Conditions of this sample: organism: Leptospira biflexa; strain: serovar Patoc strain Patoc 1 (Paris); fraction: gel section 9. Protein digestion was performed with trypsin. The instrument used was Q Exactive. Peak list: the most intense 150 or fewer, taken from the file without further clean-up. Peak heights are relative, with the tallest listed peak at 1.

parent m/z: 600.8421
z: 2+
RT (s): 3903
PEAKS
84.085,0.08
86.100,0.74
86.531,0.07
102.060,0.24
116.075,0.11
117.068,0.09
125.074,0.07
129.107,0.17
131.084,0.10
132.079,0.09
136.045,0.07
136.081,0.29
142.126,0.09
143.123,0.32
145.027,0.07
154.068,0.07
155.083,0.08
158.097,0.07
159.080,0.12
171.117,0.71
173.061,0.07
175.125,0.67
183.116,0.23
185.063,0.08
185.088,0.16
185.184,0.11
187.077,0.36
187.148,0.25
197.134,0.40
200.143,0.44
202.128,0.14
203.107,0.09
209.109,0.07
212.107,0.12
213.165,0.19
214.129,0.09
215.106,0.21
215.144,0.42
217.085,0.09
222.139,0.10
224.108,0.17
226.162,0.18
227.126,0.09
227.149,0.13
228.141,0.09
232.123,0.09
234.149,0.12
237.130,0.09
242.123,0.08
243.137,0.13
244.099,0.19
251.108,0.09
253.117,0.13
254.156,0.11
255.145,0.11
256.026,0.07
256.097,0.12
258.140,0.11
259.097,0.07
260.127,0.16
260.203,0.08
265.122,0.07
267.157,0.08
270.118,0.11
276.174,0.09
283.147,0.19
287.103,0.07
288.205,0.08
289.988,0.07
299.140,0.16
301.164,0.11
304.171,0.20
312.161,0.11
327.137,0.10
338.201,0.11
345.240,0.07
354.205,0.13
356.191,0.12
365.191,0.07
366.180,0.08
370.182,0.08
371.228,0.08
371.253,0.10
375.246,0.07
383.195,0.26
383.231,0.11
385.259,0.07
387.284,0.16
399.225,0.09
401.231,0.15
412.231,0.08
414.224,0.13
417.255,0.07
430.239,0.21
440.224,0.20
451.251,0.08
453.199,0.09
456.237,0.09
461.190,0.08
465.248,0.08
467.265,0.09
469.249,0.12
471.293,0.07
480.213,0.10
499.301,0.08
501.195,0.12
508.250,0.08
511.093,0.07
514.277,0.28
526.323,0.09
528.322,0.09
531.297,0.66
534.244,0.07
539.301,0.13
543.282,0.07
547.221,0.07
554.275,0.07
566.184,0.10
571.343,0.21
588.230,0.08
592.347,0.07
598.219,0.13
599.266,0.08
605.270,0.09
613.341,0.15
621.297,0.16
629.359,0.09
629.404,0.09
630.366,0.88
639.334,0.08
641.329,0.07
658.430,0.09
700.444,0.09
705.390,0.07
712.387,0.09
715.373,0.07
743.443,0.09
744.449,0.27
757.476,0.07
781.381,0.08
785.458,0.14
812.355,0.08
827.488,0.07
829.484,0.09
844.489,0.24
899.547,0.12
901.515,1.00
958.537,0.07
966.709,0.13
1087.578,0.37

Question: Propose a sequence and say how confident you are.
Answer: LGEGTLVNLER
Estimated probability: 99%
Other candidates: none close

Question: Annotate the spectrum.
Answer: [(175.125, "y(1)"), (304.171, "y(2)"), (417.255, "y(3)"), (531.297, "y(4)"), (630.366, "y(5)"), (743.443, "y(6)"), (844.489, "y(7)"), (901.515, "y(8)"), (451.251, "y(8)^2"), (1087.578, "y(10)"), (171.117, "b(2)"), (158.097, "y(1)-NH3"), (399.225, "y(3)-H2O"), (514.277, "y(4)-NH3"), (613.341, "y(5)-NH3"), (827.488, "y(7)-NH3"), (414.224, "y(7)-NH3^2"), (440.224, "b(5)-H2O"), (143.123, "a(2)"), (592.347, "precursor-NH3^2"), (244.099, "internal GEG"), (371.228, "internal GTLV"), (86.100, "imm L/I")]

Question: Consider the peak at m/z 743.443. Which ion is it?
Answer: Peak m/z 743.443 -> y(6): the last 6 residues (LVNLER), charge 1+.

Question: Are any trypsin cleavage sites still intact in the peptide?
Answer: The peptide contains none.

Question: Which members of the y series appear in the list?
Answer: y1, y2, y3, y4, y5, y6, y7, y8 and y10.